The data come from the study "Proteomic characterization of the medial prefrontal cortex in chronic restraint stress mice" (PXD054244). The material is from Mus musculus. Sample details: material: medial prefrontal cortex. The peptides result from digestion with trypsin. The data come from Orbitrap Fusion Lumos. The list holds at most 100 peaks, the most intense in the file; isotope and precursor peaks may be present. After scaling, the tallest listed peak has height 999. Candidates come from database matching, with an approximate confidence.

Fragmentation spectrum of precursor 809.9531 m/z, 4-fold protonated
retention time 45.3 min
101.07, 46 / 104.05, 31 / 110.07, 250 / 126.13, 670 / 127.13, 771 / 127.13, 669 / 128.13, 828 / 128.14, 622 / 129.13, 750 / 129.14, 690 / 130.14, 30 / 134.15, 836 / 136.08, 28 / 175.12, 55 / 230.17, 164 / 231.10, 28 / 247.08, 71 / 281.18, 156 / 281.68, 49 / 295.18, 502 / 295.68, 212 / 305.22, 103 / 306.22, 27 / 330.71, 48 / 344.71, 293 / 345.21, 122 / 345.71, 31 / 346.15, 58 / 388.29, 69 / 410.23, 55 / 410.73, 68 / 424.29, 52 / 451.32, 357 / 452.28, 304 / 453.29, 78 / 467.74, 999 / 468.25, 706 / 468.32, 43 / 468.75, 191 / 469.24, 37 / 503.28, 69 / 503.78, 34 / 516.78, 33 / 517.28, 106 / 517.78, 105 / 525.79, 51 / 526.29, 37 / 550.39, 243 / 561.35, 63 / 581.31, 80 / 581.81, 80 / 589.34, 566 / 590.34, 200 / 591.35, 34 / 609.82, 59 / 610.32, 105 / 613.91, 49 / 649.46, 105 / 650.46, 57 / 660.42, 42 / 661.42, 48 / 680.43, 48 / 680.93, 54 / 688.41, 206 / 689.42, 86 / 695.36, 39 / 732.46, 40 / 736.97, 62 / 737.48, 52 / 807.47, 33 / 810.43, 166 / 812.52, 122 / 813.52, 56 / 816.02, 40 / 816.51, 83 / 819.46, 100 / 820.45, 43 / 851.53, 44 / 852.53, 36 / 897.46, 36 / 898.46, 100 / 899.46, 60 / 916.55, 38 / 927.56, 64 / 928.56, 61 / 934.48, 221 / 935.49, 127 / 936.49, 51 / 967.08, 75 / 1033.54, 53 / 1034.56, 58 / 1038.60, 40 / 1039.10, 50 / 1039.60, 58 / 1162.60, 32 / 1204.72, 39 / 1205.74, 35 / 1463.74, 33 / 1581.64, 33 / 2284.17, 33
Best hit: [TMTpro]-FHVMDVQGSTEASAIK[TMTpro]DYVVK[TMTpro]
Posterior probability: 0.99
Monoisotopic mass: 3235.7733 Da; Explained intensity: 86%; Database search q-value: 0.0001
Identified fragments: {"451.32": "y(1) +K[TMTpro]", "550.39": "y(2) +V", "649.46": "y(3) +V", "812.52": "y(4) +Y", "927.56": "y(5) +D", "680.43": "y(6) 2+ +K[TMTpro]", "736.97": "y(7) 2+ +I", "816.02": "y(9) 2+ +SA", "851.53": "y(10) 2+ +A", "1038.60": "y(14) 2+", "452.28": "b(1) +[TMTpro]-F", "589.34": "b(2) +H", "295.18": "b(2) 2+", "688.41": "b(3) +V", "344.71": "b(3) 2+", "819.46": "b(4) +M", "410.23": "b(4) 2+", "934.48": "b(5) +D", "467.74": "b(5) 2+", "1033.54": "b(6) +V", "517.28": "b(6) 2+", "581.31": "b(7) 2+ +Q", "609.82": "b(8) 2+ +G", "424.29": "a(1)", "561.35": "a(2)", "660.42": "a(3)", "231.10": "int(TE)", "247.08": "int(MD)", "346.15": "int(VMD)", "661.42": "int(IK[TMTpro]D)", "101.07": "imm. Q", "104.05": "imm. M", "110.07": "imm. H", "136.08": "imm. Y", "305.22": "cleaved tag", "126.13": "tag reporter", "127.13": "tag reporter", "127.13": "tag reporter", "128.13": "tag reporter", "128.14": "tag reporter", "129.13": "tag reporter", "129.14": "tag reporter", "130.14": "tag reporter", "134.15": "tag reporter", "295.68": "b(2) 2+ iso1", "345.21": "b(3) 2+ iso1", "345.71": "b(3) 2+ iso2", "468.25": "b(5) 2+ iso1", "468.75": "b(5) 2+ iso2", "517.78": "b(6) 2+ iso1", "581.81": "b(7) 2+ iso1", "590.34": "b(2) iso1", "650.46": "y(3) iso1", "680.93": "y(6) 2+ iso1", "689.42": "b(3) iso1", "737.48": "y(7) 2+ iso1", "813.52": "y(4) iso1", "928.56": "y(5) iso1", "935.49": "b(5) iso1", "936.49": "b(5) iso2", "1039.10": "y(14) 2+ iso1", "1039.60": "y(14) 2+ iso2"}